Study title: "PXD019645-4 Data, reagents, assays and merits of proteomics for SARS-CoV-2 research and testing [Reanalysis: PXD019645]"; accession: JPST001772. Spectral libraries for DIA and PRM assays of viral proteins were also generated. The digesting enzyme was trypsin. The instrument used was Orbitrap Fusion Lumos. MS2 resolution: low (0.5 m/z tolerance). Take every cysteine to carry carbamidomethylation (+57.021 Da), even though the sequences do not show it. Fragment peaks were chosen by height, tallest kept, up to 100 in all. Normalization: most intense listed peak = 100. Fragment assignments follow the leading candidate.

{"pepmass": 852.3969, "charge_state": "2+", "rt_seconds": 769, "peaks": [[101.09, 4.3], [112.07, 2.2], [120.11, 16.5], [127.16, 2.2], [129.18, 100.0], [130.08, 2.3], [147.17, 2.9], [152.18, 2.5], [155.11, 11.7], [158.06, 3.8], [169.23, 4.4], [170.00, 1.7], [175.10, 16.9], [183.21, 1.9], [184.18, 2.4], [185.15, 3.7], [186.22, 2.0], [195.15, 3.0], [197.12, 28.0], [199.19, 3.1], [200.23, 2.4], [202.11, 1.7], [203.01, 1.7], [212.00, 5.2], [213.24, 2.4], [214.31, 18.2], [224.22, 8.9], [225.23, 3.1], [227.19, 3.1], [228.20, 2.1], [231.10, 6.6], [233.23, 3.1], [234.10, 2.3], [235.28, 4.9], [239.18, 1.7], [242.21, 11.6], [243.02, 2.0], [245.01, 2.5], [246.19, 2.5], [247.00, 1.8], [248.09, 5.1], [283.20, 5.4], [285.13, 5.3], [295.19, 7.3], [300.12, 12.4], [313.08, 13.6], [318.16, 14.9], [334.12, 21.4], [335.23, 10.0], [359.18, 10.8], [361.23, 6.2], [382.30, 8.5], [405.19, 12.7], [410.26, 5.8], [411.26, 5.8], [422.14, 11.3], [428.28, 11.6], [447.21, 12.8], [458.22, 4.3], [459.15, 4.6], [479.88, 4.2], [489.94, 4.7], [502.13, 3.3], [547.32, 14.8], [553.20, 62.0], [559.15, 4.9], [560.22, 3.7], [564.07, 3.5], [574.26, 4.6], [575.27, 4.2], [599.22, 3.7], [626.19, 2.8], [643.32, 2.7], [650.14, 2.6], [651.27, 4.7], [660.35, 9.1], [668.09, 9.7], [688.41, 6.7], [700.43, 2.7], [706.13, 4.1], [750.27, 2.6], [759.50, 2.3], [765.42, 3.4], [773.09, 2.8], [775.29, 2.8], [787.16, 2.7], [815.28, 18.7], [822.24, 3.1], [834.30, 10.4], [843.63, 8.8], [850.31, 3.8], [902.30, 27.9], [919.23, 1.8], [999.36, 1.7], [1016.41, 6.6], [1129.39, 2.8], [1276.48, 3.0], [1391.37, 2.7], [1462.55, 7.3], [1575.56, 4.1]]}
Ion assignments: a1+ = 101.09, immonium F = 120.11, y1-NH3+ = 158.06, y1+ = 175.10, a2+ = 214.31, b2-H2O+ = 224.22, b2+ = 242.21, a3+ = 285.13, b3-H2O+ = 295.19, b3+ = 313.08, y2-NH3+ = 318.16, y3-NH3+ = 405.19, b4-H2O+ = 410.26, b4-NH3+ = 411.26, y3+ = 422.14, b4+ = 428.28, a5+ = 547.32, y4+ = 553.20, b5+ = 575.27, y5-H2O+ = 650.14, y5-NH3+ = 651.27, a6+ = 660.35, y5+ = 668.09, b6+ = 688.41, y6+ = 815.28, prec-H2O++ = 843.63, y7+ = 902.30, y8-NH3+ = 999.36, y8+ = 1016.41, y9+ = 1129.39, y10+ = 1276.48, y12+ = 1462.55
Candidate: KIADFLNSFDMSCR
How sure: very high
Calculated monoisotopic mass: 1702.7807 Da | Precursor error: -0.9 ppm | Matched intensity: 47% | Cleavages seen: 11 of 13